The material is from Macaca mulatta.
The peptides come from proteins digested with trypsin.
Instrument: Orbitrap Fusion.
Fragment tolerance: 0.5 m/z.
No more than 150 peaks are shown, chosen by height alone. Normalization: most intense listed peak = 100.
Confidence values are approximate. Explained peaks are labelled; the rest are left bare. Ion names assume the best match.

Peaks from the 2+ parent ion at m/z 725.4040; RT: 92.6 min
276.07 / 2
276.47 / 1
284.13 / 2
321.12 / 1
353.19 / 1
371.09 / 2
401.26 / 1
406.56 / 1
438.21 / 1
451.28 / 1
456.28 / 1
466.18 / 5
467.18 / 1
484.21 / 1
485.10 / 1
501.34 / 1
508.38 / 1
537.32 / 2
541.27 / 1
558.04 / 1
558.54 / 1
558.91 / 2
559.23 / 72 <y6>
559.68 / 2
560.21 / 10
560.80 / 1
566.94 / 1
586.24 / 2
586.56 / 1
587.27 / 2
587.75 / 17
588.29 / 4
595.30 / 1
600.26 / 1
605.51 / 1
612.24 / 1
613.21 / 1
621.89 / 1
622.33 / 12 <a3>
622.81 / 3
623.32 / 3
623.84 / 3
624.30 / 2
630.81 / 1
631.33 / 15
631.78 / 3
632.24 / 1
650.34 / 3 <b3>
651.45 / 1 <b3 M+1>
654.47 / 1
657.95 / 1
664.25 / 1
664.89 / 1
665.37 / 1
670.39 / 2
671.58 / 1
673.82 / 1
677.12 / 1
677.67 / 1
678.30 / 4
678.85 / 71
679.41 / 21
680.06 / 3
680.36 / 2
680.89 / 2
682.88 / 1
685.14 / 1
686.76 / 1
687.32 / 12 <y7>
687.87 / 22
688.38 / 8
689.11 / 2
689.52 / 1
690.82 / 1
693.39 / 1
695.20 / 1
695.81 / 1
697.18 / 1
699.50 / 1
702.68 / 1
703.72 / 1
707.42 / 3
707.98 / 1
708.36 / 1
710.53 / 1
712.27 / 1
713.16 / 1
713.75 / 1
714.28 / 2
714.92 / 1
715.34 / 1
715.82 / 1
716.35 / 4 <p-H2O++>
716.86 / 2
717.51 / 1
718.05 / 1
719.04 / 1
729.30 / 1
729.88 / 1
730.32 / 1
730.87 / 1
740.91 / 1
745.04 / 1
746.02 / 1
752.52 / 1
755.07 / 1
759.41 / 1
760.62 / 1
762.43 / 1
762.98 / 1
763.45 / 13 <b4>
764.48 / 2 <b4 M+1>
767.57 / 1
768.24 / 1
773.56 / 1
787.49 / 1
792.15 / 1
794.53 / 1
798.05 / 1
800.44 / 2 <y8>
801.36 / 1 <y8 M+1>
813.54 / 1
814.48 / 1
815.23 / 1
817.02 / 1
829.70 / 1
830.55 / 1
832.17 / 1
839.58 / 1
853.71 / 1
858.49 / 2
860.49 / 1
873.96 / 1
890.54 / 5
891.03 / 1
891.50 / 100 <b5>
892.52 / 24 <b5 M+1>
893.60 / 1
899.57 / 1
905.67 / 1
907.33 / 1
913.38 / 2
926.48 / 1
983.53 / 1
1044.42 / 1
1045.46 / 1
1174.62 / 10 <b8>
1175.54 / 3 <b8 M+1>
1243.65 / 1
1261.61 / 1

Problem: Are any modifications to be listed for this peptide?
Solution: Yes, the peptide bears a TMTpro tag on the N-terminus.

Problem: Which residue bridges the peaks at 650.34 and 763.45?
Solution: The separation is 113.11, consistent with leucine or isoleucine (L/I) at residue mass 113.08.

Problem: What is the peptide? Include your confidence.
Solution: (tmtpro)-TMLLQPGESLG (prob. 0.99)